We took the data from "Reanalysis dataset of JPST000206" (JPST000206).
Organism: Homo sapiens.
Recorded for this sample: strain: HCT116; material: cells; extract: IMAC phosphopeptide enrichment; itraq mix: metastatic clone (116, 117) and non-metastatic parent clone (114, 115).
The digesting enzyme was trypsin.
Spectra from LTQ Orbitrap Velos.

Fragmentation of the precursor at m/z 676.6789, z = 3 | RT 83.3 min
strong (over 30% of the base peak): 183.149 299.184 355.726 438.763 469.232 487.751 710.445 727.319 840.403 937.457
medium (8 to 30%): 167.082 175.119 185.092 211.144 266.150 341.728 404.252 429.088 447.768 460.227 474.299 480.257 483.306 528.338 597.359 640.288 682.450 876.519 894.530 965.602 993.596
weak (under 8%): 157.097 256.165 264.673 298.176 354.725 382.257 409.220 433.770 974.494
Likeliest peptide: [+144.1021]-RVQS[+79.9663]LPSVPLSC[+57.0215]AAYR (very high, 99%)
Modified residues: an iTRAQ 4-plex tag on the N-terminus, phosphorylation on S4 and carbamidomethylation on C12; Mass error: +0.2 ppm; Explained intensity: 79%; Bond coverage: 8 of 15; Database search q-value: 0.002; Observed mass: 2027.015 Da; Stretches of unproven order: R1-Q3, S4-V8, A14-Y15
Assignments: int PS-CO 157.097, int PS-H2O 167.082, y1 175.119, int LP-CO 183.149, int PS 185.092, int LP 211.144, b3 2+ 264.673, int LPS 298.176, b4-H3PO4 2+ 299.184, b5-H3PO4 2+ 355.726, b6-H3PO4 2+ 404.252, y3 409.220, b7-H3PO4 2+ 447.768, y8-H2O 2+ 460.227, y8 2+ 469.232, y4 480.257, b7-H2O 2+ 487.751, b3 528.338, b4-H3PO4 597.359, y5 640.288, b5-H3PO4 710.445, y6 727.319, y7 840.403, b7-H3PO4 894.530, y8 937.457, b7-H2O 974.494, b8-H3PO4 993.596